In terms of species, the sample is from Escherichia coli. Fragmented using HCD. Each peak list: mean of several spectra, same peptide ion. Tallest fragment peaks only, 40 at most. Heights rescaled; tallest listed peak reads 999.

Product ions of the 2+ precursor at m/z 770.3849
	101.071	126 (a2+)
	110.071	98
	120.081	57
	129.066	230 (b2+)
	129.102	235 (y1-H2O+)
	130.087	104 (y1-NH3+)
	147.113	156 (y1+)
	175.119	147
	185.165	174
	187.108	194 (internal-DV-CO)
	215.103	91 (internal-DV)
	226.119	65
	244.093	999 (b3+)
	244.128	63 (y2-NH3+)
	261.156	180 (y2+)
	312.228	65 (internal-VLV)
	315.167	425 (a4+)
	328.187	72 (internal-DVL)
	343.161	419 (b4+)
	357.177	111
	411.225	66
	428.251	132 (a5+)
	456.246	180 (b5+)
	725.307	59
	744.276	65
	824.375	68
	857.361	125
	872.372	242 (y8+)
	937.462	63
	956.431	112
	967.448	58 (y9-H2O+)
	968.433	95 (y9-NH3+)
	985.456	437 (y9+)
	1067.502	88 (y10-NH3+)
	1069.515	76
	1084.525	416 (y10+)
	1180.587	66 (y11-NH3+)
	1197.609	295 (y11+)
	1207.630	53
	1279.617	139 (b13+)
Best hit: GADVLVLTSGQTDNK and a sodium ion in place of a proton (+21.982 Da), position not fixed by the fragments
How sure: 0.99